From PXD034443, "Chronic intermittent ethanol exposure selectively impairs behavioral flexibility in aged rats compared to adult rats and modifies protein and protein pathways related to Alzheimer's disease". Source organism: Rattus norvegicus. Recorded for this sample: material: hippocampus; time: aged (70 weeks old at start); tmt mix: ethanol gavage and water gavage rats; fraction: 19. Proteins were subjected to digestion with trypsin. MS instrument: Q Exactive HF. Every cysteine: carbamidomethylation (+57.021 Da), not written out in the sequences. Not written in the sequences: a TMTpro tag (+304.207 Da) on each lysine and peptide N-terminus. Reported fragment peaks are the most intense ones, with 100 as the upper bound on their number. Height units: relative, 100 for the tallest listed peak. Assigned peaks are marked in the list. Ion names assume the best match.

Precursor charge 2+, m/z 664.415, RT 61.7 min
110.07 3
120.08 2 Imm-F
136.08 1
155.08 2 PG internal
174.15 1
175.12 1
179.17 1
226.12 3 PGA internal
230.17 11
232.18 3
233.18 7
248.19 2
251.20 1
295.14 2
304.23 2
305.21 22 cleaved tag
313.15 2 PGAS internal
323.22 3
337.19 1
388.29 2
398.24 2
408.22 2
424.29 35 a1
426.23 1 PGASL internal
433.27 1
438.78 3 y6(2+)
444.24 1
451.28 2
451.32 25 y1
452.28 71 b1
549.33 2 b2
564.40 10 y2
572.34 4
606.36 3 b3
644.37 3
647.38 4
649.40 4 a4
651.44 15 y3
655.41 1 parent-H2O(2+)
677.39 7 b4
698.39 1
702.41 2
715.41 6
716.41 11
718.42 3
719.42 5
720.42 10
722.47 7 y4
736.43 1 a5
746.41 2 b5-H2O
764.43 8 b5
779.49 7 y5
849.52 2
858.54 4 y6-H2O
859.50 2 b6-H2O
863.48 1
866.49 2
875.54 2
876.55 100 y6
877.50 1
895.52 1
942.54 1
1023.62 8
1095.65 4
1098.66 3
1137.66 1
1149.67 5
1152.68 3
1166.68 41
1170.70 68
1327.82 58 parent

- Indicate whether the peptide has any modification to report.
  The answer is no.

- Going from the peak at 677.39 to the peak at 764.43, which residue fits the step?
  A difference of 87.04 is observed; it matches serine (S), residue mass 87.03.

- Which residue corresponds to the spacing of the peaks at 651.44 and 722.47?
  A residue mass of 71.04, that of alanine (A), matches the observed gap of 71.03.

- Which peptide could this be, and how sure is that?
  FPGASLK
Confidence: confident
Competing matches: -

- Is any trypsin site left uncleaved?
  Count: 0.

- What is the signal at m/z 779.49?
  Peak at m/z 779.49, assigned y5: the last 5 residues (GASLK), charge 1+.

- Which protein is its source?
  Isoleucine--tRNA ligase, cytoplasmic (Iars1, F1LS86), residues 279 to 285.